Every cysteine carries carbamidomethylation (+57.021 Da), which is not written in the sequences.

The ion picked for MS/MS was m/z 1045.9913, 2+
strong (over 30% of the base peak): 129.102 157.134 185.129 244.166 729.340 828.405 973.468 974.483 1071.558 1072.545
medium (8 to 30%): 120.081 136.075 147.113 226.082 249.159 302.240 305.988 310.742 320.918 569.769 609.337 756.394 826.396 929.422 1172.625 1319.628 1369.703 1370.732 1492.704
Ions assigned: 1071.558 [y9] | 244.166 [y2] | 157.134 [a2] | 185.129 [b2] | 729.340 [internal-PAFFHE] | 129.102 [y1-18] | 609.337 [y5] | 147.113 [y1] | 120.081 [imm. F] | 1172.625 [y10]
Best candidate: AIENGDGDFTPAFFHEVPK
Certainty: highly likely, 90%
Modified residues: none
Theoretical neutral mass: 2089.9745 Da
Precursor mass error: -3.1 ppm
Explained intensity: 52%
Cleavages seen: 6 of 18
Organism: Clostridioides difficile
Precursor neutral mass: 2089.968 Da

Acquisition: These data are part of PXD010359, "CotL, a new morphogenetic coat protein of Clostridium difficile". The sample was sourced from Clostridioides difficile 630. Recorded for this sample: strain: 630; material: spores; extract: total spore proteins, urea 8 M. The proteins had been digested by trypsin. Mass spectrometer Q Exactive HF, fragmentation HCD.